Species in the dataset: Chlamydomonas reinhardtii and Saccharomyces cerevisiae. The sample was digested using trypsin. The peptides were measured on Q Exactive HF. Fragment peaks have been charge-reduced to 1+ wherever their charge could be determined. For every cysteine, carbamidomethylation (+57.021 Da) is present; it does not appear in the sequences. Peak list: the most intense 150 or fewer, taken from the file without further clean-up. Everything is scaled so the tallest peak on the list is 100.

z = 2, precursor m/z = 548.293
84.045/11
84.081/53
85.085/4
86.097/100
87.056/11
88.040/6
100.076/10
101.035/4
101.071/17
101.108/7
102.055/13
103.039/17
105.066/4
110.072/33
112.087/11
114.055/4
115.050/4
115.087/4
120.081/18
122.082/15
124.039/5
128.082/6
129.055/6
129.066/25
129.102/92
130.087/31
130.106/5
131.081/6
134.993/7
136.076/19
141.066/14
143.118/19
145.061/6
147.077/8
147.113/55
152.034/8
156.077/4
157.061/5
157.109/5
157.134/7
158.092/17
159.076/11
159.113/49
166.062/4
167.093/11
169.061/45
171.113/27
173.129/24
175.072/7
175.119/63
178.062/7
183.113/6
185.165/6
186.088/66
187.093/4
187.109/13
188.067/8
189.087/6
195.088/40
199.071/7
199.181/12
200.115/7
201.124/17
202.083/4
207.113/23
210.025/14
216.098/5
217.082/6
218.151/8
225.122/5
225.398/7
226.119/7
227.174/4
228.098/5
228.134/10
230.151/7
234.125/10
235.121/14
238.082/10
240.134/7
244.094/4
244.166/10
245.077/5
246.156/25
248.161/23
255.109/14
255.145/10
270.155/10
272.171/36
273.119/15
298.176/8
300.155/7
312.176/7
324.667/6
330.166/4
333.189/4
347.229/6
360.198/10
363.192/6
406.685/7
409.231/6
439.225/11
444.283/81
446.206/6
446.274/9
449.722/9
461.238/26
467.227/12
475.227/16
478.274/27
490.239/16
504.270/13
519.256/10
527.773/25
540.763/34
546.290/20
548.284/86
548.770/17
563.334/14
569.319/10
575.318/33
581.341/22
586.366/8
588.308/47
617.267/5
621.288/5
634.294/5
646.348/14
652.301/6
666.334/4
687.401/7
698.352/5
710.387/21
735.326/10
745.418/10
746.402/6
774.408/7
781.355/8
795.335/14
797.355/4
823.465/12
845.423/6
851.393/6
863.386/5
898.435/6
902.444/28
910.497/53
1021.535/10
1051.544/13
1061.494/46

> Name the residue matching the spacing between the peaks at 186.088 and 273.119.
The separation is 87.031, consistent with serine (S) at residue mass 87.032.

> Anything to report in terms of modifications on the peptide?
No, nothing to report.

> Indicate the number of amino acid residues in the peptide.
10 residues in total.

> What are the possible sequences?
1) GQSLEHPVTK: very high, 99%

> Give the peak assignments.
y1 147.113
y2 248.161
y3 347.229
y4 444.283
y5 581.341
y6 710.387
y7 823.465
y8 910.497
b2 186.088
b3 273.119
b6 652.301
y1-H2O 129.102
y1-NH3 130.087
y2-H2O 230.151
y5-H2O 563.334
y9-NH3 1021.535
b2-NH3 169.061
b3-H2O 255.109
b6-H2O 634.294
a2 158.092
internal PVT 298.176
internal SLE 330.166
internal SLEH 467.227
imm. E-H2O 84.045
imm. K-NH3 84.081
imm. L/I 86.097
imm. Q 101.071
imm. K 101.108
imm. E 102.055
imm. H 110.072
imm. K-NH3 M+1 85.085
y1-H2O M+1 130.106
b2 M+1 187.093

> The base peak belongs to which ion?
At m/z 86.097: imm. L/I, corresponding to the immonium ion of leucine or isoleucine.

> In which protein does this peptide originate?
Small ribosomal subunit protein mS45 (MRPS35, P53292, Saccharomyces cerevisiae), residues 95 to 104.